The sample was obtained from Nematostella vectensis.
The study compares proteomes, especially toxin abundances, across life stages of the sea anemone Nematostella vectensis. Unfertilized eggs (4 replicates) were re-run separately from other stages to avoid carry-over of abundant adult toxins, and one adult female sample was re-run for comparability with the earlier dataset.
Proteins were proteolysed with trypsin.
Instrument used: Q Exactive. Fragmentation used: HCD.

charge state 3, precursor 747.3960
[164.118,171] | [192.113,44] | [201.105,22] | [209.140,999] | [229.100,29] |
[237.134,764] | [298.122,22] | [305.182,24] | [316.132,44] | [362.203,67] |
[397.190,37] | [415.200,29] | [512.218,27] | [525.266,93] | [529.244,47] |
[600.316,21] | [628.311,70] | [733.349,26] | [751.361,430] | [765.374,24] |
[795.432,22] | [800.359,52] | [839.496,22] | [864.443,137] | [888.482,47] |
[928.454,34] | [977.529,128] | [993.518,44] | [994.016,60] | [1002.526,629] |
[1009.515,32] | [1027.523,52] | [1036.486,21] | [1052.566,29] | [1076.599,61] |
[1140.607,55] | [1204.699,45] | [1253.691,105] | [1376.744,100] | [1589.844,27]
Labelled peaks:
a2: 209.140
b2: 237.134
y19^2: 1002.526
y7: 751.361
b8: 864.443
y9: 977.529
b13: 1376.744
y5: 525.266
int. PMSVNV: 628.311
y4: 362.203
y10: 1076.599
y19-17^2: 994.016
int. PMSVN: 529.244
y17^2: 888.482
y11: 1204.699
y19-18^2: 993.518
int. PMS: 316.132
int. PM: 229.100
int. VPMS: 415.200
y15: 1589.844
y7-18: 733.349
y3: 305.182
b7: 765.374
int. PM-28: 201.105
int. PMS-18: 298.122
y15^2: 795.432
b10: 1036.486
Possible peptides:
1. HVPMSVNVGDKVLLPEYGGTK (prob. 0.99)
Modifications: none; Intensity explained: 85%; Backbone bonds with an ion: 13 of 20; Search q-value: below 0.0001; From protein: 10 kDa heat shock protein, mitochondrial (NEMVEDRAFT_v1g178050, A7RHS8); Taxon: Nematostella vectensis; Observed mass: 2239.166 Da; Residues whose order the peaks leave open: H1-V2, P3-M4, S5-V6, G9-D10, P15-E16, G19-K21